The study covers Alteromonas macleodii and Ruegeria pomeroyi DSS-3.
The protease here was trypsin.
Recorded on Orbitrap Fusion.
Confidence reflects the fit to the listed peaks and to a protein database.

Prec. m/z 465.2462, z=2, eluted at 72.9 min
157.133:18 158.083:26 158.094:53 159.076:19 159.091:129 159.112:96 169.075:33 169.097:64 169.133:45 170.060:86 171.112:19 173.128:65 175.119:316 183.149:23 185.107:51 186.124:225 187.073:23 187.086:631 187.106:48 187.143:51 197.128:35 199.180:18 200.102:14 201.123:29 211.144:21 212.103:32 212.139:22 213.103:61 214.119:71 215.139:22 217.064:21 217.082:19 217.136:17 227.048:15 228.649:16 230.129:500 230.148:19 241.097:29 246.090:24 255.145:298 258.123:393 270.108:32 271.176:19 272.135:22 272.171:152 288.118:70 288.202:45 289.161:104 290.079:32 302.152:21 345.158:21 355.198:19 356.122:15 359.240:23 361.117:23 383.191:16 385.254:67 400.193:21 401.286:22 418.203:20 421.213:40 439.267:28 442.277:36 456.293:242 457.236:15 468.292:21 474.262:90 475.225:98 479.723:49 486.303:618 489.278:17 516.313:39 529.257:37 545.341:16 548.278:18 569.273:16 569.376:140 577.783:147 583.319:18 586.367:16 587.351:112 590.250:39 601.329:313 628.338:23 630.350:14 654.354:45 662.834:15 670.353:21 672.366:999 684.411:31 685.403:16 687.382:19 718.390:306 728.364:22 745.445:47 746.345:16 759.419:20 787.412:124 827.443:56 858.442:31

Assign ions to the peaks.
y1-NH3 at 158.094; int AD-CO at 159.076; immonium W at 159.091; y1 at 175.119; int LP-CO at 183.149; int AD at 187.073; int TL-CO at 187.143; int TL-H2O at 197.128; int LP at 211.144; int TL at 215.139; int DT at 217.082; a2 at 230.129; y2-NH3 at 255.145; b2 at 258.123; int ADT-H2O at 270.108; y2 at 272.171; int ADT at 288.118; y3 at 385.254; y7-NH3(2+) at 421.213; y4-H2O at 468.292; y4 at 486.303; y5-H2O at 583.319; y5 at 601.329; y6-H2O at 654.354; y6 at 672.366; y7 at 858.442

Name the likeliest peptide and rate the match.
AWADTLPR (prob. 99%)

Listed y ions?
y1, y2, y3, y4, y5, y6 and y7.

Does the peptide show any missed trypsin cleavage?
It has none.